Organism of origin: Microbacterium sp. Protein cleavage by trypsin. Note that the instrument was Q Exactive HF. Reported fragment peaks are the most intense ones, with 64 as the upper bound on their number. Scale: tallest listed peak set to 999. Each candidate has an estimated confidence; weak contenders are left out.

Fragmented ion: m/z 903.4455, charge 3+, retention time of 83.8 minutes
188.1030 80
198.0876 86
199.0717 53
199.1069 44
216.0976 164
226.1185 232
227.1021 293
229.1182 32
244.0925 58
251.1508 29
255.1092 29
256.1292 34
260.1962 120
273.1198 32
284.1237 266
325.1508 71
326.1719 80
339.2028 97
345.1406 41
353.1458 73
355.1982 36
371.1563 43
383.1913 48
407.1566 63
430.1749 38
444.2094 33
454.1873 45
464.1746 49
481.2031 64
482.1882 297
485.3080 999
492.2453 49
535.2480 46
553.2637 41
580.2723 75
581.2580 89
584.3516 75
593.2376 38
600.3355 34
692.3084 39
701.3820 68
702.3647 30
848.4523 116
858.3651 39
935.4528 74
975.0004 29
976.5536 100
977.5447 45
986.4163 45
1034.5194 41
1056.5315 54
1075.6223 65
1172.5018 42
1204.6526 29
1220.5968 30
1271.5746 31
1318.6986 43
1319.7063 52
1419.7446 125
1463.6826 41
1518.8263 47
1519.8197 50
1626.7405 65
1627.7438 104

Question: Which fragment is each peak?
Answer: 260.1962 [y2 +IK], 485.3080 [y4 +PQ], 600.3355 [y5 +D], 701.3820 [y6 +T], 848.4523 [y7 +F], 976.5536 [y8 +K], 1075.6223 [y9 +V], 1204.6526 [y10 +E], 1318.6986 [y11 +N], 1419.7446 [y12 +T], 1518.8263 [y13 +V], 216.0976 [b2 +QS], 273.1198 [b3 +G], 198.0876 [b2-H2O], 199.0717 [b2-NH3], 255.1092 [b3-H2O], 353.1458 [b4-NH3], 481.2031 [b5-H2O], 482.1882 [b5-NH3], 580.2723 [b6-H2O], 581.2580 [b6-NH3], 858.3651 [b8-H2O], 986.4163 [b9-H2O], 1172.5018 [b10-H2O], 1271.5746 [b11-H2O], 188.1030 [a2], 199.1069 [int. PE-CO], 226.1185 [int. PQ], 227.1021 [int. PE], 229.1182 [int. EV], 244.0925 [int. DQ], 284.1237 [int. GPE], 326.1719 [int. PEV], 339.2028 [int. PQI], 345.1406 [int. TNE], 371.1563 [int. SGPE], 383.1913 [int. GPEV], 407.1566 [int. YDQ], 430.1749 [int. DQW], 444.2094 [int. VTNE], 492.2453 [int. KFTD], 593.2376 [int. YDQW], 1319.7063 [y11 M+1], 1519.8197 [y13 M+1]

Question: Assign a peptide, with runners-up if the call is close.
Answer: QSGPEVYDQWVTNEVKFTDPQIK
Estimated probability: 99%

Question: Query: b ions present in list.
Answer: b2 and b3.

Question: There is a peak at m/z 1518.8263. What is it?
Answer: Peak at m/z 1518.8263, assigned y13: the last 13 residues (VTNEVKFTDPQIK), charge 1+.

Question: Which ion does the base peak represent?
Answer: What appears at m/z 485.3080 is y4, namely the last 4 residues (PQIK), charge 1+.

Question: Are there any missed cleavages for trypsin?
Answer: Total missed: 1 (after K16).